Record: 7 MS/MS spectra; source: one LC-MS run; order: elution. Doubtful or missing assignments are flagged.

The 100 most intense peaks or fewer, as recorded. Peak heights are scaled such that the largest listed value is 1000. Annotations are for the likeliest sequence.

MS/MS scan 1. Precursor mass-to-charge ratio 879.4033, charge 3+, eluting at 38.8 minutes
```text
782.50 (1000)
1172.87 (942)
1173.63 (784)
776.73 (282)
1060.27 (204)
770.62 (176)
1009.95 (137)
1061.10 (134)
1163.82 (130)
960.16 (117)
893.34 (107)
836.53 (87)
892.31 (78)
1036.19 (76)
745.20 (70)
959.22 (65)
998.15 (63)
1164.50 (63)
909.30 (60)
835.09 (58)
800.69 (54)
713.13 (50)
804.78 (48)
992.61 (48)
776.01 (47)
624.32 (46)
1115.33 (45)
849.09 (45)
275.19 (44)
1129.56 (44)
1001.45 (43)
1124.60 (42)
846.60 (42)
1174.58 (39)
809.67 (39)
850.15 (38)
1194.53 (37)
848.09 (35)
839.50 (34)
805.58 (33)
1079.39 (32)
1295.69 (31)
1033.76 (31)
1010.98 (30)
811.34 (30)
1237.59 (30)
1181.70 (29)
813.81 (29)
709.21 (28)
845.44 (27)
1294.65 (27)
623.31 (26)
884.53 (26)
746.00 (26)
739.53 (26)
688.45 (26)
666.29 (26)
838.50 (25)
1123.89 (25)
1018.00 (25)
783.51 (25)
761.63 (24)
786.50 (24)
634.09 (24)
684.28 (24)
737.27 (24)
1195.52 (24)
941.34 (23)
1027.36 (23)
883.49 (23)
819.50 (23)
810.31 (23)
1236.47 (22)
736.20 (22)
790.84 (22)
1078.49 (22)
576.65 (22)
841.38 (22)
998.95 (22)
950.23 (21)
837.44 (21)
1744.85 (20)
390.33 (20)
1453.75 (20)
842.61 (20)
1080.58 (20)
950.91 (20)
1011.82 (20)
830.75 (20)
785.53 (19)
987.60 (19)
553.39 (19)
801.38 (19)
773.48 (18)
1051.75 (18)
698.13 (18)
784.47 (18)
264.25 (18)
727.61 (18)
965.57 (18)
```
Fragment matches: 390.33: y3 +N(deam)QK | 553.39: y4 +Y | 624.32: y5 +A | 739.53: y6 +D | 836.53: y7 +P | 893.34: y8 +G | 992.61: y9 +V | 1194.53: y11 +DS | 1295.69: y12 +T | 909.30: y17^2+ | 1009.95: y19^2+ +TT | 1060.27: y20^2+ +T | 782.50: y22^3+ +PQ | 1181.70: b22^2+ | 819.50: y7-NH3 | 776.73: y22-H2O^3+ | 770.62: b14-H2O^2+ | 1172.87: b22-H2O^2+ or y22^2+ | 837.44: y7 M+1 | 1195.52: y11 M+1
Interpretation: QYPQTTTVVEGHTDSVGPDAYN(deam)QK
Match probability: 0.90
Alternative assignments: QYPQTTTVVEGHTDSVGPDAYNQ(deam)K [0.10]

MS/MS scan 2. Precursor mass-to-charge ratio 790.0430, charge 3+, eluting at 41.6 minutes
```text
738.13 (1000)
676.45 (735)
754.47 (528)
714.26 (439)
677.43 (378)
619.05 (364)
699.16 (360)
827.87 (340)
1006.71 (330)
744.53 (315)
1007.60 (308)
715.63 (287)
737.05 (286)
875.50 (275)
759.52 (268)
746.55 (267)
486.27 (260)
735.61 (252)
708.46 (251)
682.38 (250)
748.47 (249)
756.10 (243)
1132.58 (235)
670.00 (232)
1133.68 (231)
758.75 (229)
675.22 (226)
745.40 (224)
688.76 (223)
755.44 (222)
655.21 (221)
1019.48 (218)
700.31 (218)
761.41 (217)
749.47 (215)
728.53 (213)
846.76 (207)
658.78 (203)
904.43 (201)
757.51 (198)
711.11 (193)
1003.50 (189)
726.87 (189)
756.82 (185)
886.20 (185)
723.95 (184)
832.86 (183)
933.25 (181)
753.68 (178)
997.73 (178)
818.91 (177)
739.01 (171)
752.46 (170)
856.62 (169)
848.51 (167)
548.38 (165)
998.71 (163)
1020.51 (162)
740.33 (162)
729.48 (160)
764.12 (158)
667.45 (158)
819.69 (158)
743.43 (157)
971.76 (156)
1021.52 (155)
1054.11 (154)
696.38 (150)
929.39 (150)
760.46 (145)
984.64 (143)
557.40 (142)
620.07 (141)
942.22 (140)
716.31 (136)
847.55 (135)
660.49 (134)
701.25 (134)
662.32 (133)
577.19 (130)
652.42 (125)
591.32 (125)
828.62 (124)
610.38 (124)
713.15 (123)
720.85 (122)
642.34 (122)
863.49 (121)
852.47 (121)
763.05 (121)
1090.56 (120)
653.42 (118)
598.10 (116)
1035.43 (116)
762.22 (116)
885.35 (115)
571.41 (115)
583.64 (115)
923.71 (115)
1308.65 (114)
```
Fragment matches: 676.45: y6 | 904.43: y8 +EV | 1019.48: y9 +D | 1132.58: y10 +L | 699.16: y12^2+ +HQ | 756.82: y13^2+ +N(deam) | 827.87: y15^2+ +AA | 942.22: y17^2+ +LD | 1006.71: y18^2+ +E | 619.05: b11^2+ | 875.50: b16^2+ | 1054.11: b19^2+ +EEV | 696.38: b6-H2O | 486.27: b4 or b9^2+ | 714.26: b6 or y19^3+ | 677.43: y6 M+1 | 1020.51: y9 M+1
Interpretation: IDKELDAAN(deam)HQLDEVGEEVSR
Match probability: 0.95

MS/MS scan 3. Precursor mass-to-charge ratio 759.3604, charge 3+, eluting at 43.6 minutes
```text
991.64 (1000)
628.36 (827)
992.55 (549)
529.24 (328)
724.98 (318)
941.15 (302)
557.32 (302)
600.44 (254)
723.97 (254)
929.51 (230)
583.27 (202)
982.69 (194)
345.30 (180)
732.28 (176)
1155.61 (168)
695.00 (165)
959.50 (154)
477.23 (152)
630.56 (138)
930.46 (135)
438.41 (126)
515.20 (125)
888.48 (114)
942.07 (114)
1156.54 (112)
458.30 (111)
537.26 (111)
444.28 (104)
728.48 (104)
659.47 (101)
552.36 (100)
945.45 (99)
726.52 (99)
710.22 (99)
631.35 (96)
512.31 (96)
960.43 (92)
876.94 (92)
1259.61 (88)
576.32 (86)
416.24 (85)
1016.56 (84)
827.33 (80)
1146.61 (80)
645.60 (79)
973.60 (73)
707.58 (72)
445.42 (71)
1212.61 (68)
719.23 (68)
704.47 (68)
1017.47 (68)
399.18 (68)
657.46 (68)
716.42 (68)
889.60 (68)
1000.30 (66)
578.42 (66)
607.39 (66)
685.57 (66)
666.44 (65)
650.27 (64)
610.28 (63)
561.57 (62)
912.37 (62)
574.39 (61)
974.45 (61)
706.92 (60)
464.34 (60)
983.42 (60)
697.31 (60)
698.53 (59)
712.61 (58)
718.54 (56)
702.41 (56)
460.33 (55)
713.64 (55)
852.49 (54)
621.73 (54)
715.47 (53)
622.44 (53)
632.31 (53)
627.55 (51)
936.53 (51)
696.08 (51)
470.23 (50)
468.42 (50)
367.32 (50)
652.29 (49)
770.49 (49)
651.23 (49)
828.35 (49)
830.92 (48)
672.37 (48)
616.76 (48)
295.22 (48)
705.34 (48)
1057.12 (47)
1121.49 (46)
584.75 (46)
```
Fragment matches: none made
Interpretation: unassigned

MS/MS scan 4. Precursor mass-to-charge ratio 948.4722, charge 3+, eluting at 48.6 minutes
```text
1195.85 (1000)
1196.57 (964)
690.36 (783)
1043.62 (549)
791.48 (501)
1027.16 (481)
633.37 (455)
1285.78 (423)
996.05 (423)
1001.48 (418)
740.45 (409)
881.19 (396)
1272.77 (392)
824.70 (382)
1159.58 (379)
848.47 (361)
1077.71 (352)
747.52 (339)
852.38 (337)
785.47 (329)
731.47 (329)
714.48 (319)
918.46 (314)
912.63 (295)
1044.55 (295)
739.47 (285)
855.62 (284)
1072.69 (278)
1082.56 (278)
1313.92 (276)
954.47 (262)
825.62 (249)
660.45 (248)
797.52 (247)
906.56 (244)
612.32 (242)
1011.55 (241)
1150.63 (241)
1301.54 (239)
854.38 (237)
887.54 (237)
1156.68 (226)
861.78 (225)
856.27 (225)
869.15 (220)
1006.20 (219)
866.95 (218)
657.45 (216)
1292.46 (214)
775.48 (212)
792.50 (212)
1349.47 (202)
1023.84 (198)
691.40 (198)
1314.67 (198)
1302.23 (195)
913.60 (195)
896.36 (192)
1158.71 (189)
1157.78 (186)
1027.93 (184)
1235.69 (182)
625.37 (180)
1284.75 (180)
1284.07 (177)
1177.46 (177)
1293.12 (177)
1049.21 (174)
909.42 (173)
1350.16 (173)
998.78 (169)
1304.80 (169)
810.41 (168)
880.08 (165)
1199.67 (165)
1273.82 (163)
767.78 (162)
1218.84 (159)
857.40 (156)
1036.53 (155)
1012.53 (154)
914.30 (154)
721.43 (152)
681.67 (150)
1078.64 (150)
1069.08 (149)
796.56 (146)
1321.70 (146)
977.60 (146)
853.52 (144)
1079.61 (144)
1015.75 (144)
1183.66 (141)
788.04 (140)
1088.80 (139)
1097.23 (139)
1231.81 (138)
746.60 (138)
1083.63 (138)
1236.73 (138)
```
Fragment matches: 633.37: y7 | 690.36: y8 +G | 791.48: y9 +T | 954.47: y10 +Y | 1082.56: y11 +Q | 1195.85: y12 +L | 740.45: b7 | 854.38: b8 +N | 1150.63: b11 +PQA | 775.48: b15^2+ | 1027.16: b19^2+ | 1077.71: b20^2+ +T | 1235.69: b24^2+ | 1313.92: b26^2+ +GV | 1349.47: b27^2+ +A | 691.40: y8 M+1 | 792.50: y9 M+1 | 1083.63: y11 M+1
Interpretation: (cam)-GQPVTEANPQANDVAVLQYTGGTTGVAK
Match probability: 0.35

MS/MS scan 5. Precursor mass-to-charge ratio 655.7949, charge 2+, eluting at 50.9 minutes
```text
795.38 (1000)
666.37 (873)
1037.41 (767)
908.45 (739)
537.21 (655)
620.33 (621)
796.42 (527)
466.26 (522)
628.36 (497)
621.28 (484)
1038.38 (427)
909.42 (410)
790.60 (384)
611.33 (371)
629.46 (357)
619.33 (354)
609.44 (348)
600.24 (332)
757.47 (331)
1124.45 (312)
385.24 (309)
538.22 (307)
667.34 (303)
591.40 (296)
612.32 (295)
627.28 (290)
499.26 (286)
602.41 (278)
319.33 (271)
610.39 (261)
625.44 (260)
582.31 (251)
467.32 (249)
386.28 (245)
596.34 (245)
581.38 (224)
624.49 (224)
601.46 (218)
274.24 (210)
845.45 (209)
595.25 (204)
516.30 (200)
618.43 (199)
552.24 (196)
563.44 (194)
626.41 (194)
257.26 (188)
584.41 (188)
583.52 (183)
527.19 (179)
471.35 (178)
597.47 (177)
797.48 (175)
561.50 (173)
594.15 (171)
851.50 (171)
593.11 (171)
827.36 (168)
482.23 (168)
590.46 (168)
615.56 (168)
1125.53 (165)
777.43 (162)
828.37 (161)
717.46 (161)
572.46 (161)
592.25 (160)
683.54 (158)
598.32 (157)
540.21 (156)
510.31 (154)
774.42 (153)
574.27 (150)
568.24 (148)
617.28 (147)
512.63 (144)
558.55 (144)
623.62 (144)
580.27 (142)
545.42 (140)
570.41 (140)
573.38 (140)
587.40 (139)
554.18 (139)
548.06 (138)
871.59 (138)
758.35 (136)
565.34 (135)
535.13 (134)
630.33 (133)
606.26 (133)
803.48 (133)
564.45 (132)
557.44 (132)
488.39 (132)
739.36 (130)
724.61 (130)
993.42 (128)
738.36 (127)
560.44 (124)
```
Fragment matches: 466.26: y3 +FD(cam)K | 537.21: y4 +A | 666.37: y5 +E | 795.38: y6 +E | 908.45: y7 +L | 1037.41: y8 +E | 1124.45: y9 +S | 274.24: b2 +WS | 516.30: b4 +EL | 774.42: b6 +EE | 845.45: b7 +A | 385.24: b3-H2O | 627.28: b5-H2O | 827.36: b7-H2O | 538.22: y4 M+1 | 667.34: y5 M+1 | 796.42: y6 M+1 | 909.42: y7 M+1 | 1038.38: y8 M+1 | 1125.53: y9 M+1
Interpretation: WSELEEAFD(cam)K
Match probability: 0.65
Alternative assignments: WSELEEAFDK(cam) [0.05]

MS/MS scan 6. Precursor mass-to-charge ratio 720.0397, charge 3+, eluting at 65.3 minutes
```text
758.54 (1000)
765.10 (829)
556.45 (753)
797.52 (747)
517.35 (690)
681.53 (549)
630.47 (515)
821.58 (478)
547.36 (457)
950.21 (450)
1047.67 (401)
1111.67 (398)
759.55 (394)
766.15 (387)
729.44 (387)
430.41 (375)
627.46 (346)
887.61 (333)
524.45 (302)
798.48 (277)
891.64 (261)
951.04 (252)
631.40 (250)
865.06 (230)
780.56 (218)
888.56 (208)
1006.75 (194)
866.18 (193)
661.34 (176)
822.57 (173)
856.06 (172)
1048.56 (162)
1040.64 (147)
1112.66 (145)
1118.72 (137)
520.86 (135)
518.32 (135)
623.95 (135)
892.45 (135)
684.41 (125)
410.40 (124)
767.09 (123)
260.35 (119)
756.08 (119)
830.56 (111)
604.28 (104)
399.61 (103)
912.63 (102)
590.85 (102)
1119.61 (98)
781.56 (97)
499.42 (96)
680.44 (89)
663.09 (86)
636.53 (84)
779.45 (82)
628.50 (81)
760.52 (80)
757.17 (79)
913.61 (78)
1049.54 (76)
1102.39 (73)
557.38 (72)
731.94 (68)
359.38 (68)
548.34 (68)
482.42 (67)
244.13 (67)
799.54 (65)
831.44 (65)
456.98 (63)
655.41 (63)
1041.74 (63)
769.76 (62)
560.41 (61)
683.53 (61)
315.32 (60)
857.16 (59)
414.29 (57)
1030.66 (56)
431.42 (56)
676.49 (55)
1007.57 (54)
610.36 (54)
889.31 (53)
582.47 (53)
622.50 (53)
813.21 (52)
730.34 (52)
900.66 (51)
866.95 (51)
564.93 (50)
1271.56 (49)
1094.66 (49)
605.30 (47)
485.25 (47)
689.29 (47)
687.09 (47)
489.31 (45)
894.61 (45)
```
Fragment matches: none made
Interpretation: no confident match

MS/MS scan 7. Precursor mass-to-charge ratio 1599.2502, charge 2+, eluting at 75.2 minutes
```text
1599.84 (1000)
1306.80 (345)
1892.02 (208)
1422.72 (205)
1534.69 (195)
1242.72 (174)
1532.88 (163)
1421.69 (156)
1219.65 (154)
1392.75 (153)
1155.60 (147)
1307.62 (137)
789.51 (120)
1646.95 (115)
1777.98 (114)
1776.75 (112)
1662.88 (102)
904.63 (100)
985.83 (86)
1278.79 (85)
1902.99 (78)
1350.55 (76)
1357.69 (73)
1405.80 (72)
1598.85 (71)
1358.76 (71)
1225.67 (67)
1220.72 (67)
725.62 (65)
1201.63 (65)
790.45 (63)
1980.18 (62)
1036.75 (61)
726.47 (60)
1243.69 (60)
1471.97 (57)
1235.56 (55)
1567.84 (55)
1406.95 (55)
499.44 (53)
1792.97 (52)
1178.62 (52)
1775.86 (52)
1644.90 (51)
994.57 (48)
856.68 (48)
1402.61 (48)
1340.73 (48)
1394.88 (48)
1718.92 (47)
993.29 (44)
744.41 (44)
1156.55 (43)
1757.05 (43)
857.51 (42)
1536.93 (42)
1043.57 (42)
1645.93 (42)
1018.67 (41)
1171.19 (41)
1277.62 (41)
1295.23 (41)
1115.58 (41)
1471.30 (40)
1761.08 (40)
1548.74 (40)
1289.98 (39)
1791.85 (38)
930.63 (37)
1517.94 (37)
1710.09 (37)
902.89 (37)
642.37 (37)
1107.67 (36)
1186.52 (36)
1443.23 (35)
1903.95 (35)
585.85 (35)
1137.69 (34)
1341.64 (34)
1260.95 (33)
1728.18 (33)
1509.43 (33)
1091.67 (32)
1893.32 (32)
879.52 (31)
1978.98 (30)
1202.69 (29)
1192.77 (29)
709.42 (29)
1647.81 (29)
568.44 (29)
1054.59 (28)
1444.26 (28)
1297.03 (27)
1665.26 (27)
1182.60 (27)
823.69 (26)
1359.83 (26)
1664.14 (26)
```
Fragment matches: 642.37: y7 | 789.51: y8 +M(ox) | 904.63: y9 +D | 1219.65: y12 +PFA | 1306.80: y13 +S | 1421.69: y14 +D | 1534.69: y15 +L | 1662.88: y16 +Q | 1791.85: y17 +E | 499.44: b4 | 709.42: b6 +PL | 856.68: b7 +F | 985.83: b8 +E | 1277.62: b10 +EY | 1664.14: b13 +Q(deam)EQ | 1776.75: b14 +L | 1892.02: b15 +D | 1978.98: b16 +S | 1201.63: y12-H2O | 1644.90: y16-H2O | 1902.99: y18-H2O | 1646.95: b13-NH3 | 790.45: y8 M+1 | 1220.72: y12 M+1 | 1307.62: y13 M+1 | 1647.81: b13-NH3 M+1 | 1665.26: b13 M+1
Interpretation: AWQLPLFEEYQ(deam)EQLDSPFADM(ox)GNIGGPK
Match probability: 0.70
Alternative assignments: AWQ(deam)LPLFEEYQEQLDSPFADM(ox)GNIGGPK [0.15]

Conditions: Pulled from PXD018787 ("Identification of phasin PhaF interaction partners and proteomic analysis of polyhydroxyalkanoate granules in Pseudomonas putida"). The sample comes from Pseudomonas putida KT2440. Conditions of this sample: strain: KT2440; material: PHA granules; medium: M63 nitrogen-limited minimal medium with 15 mM sodium octanoate; time: 24 hours; extract: sucrose gradient granule isolation. Protease for the digest: trypsin. Instrument used: LTQ Orbitrap Velos. Fragmentation used: CID. Expect fragment mass errors of up to 0.5 m/z.